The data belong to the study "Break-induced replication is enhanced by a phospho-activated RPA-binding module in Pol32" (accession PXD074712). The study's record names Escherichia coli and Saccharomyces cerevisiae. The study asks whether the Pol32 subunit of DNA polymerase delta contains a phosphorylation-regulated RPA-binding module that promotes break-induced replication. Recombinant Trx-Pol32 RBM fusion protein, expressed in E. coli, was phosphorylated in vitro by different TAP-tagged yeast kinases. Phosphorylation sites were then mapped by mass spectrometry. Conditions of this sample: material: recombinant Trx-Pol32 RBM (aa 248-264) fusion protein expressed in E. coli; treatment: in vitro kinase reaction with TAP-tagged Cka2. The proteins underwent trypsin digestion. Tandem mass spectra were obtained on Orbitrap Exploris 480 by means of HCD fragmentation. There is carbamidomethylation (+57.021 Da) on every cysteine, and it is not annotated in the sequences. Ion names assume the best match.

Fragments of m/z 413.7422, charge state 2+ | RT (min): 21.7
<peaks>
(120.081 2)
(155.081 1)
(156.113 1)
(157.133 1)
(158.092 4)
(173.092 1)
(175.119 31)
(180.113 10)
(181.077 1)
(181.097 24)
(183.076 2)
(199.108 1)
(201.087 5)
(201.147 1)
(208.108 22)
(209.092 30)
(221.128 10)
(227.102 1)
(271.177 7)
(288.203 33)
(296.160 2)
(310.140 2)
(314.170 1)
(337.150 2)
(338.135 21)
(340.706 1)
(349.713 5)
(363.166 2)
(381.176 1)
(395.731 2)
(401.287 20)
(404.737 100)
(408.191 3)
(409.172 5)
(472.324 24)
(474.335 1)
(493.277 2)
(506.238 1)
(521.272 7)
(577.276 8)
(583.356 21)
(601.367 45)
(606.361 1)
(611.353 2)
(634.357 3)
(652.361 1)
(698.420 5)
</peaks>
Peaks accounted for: 175.119 y1 +R; 288.203 y2 +L; 401.287 y3 +I; 472.324 y4 +A; 601.367 y5 +E; 698.420 y6 +P; 349.713 y6 2+; 652.361 b6; 158.092 y1-NH3; 271.177 y2-NH3; 583.356 y5-H2O; 340.706 y6-H2O 2+; 208.108 b2-H2O; 209.092 b2-NH3; 337.150 b3-H2O; 338.135 b3-NH3; 408.191 b4-H2O; 409.172 b4-NH3; 521.272 b5-H2O; 634.357 b6-H2O; 404.737 precursor-H2O 2+; 173.092 internal EA-CO; 183.076 internal EA-H2O; 199.108 internal PE-CO; 201.087 internal EA; 227.102 internal PE; 296.160 internal EAI-H2O; 314.170 internal EAI
Possible sequences:
- QPEAILR, probability 99%
Theoretical neutral mass: 825.4709 Da | Backbone bonds with an ion: 6 of 6 | Protein: Bifunctional uridylyltransferase/uridylyl-removing enzyme (glnD, Q8X8Y6) | Location: 372-378 | Species: Escherichia coli | Neutral mass: 825.470 Da | Stretches of unproven order: none